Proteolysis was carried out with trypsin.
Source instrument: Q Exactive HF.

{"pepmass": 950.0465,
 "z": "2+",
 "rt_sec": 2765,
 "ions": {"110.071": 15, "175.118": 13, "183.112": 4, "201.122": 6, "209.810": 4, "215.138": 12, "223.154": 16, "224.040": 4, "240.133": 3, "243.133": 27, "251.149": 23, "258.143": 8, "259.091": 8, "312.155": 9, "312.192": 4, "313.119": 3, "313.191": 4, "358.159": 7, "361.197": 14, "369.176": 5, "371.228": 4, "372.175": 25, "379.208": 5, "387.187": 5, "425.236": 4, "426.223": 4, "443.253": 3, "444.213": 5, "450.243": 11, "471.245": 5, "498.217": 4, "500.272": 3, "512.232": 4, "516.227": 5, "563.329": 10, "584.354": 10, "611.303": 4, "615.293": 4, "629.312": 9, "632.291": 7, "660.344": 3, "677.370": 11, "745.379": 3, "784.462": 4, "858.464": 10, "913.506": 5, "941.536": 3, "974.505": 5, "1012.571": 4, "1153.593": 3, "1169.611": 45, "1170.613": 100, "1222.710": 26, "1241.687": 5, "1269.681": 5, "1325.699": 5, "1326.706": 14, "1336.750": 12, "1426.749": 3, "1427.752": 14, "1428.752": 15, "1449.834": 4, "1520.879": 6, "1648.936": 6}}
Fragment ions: y1 = 175.118 | y5 = 584.354 | y7 = 784.462 | y8 = 913.506 | y9 = 1012.571 | y11 = 1222.710 | y12 = 1336.750 | y13 = 1449.834 | y14 = 1520.879 | y15 = 1648.936 | b2 = 251.149 | b3 = 379.208 | b4 = 450.243 | b5 = 563.329 | b6 = 677.370 | b3-H2O = 361.197 | b6-NH3 = 660.344 | a2 = 223.154 | precursor-NH3(2+) = 941.536 | Imm-H = 110.071
Leading candidate: HLQALNPLVESIPLAQR (0.99)
PTMs: none; Molecular formula: C85H143N25O24; Mass error: +2.5 ppm; Matched intensity: 32%; Precursor neutral mass: 1898.078 Da